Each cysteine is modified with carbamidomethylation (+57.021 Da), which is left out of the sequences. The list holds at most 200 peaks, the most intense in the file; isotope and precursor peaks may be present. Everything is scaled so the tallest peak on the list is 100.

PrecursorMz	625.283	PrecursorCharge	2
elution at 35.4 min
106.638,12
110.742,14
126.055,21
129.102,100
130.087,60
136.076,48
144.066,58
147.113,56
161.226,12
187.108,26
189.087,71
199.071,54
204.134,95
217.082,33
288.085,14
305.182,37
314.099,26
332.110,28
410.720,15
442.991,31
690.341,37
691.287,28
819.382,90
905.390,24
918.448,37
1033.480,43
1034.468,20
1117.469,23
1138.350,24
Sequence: DTDVEVTYTGK + a sodium ion in place of a proton (+21.982 Da) (site open), probability 90%
Measured neutral mass: 1248.551 Da
Peak labels: y1-18 at 129.102, y2 at 204.134, y7 at 819.382, a2 at 189.087, y1-17 at 130.087, y1 at 147.113, b2-18 at 199.071, Imm-Y at 136.076, y9 at 1033.480, y8 at 918.448, y3 at 305.182, b2 at 217.082, b3 at 332.110, y2-17 at 187.108, b3-18 at 314.099

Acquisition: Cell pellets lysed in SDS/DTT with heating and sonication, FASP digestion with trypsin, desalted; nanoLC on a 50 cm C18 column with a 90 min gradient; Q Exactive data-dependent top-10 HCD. Experimental condition: material: cell pellet. Enzyme: trypsin. Instrument | Q Exactive.